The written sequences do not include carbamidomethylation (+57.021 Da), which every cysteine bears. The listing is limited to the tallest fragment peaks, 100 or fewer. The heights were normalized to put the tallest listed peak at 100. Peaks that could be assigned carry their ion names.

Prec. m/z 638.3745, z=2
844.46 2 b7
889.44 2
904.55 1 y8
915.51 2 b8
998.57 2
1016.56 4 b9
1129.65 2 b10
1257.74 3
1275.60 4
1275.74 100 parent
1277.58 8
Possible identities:
1. TNRPIYVATIK (90%)
Formula: C58H98N16O16
Error: -0.2 ppm
Bonds covered: 5 of 10
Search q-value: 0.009
Neutral mass: 1274.734 Da
Residues the ladder does not order: T1-R3, P4-V7

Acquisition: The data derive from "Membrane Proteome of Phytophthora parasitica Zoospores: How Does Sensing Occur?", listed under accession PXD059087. Sample organism: Phytophthora nicotianae. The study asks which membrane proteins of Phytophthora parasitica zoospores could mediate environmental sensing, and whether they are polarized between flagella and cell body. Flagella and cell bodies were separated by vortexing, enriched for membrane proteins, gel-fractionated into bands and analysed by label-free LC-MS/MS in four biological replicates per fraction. Experimental condition: material: zoospore flagella membrane fraction; time: zoospore stage; medium: V8 liquid medium, then 2% water agar for 7 days, zoospores released in water; extract: membrane-enriched (Mem-PER), SDS-PAGE gel band in-gel tryptic digest. Proteolytic enzyme: trypsin. Data were collected on timsTOF Pro.